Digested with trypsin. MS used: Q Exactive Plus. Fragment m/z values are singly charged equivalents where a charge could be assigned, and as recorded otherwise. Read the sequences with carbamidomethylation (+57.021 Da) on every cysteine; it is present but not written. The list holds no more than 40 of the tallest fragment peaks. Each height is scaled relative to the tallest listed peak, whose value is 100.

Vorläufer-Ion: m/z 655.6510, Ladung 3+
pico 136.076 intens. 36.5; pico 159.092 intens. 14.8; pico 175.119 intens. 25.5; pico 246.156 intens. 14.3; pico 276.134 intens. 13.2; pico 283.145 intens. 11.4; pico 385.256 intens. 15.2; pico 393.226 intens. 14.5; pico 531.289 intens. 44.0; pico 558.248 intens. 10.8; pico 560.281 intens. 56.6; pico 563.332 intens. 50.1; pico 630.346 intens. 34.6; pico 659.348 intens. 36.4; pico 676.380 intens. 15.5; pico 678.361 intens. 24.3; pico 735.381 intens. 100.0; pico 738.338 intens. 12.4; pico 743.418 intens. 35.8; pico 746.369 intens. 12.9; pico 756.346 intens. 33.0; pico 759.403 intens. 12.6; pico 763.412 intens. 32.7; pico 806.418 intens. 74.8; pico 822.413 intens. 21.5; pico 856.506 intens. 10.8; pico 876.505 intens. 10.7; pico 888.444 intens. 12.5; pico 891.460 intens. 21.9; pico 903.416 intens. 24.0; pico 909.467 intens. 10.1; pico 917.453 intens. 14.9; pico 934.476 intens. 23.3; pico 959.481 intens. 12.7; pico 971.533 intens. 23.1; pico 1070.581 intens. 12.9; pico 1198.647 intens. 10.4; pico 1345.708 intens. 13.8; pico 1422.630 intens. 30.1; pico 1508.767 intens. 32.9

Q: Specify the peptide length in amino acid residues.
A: Number of residues: 17.

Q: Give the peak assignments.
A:
y7 735.381
y8 806.418
y5 563.332
Y immonium 136.076
b6 756.346
y1 175.119
y6 678.361
b7 903.416
y9 934.476
y9-NH3 917.453
W immonium 159.092
y3 393.226
y2 246.156
internal FQ 276.134
b6-H2O 738.338
internal HAWY 558.248

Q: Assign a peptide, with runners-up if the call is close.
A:
* TPHAWYFQQAGN[Deamidated]GIFAR - 99%

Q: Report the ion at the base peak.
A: Identity of m/z 735.381: y7 - the last 7 residues (GNGIFAR), charge 1+.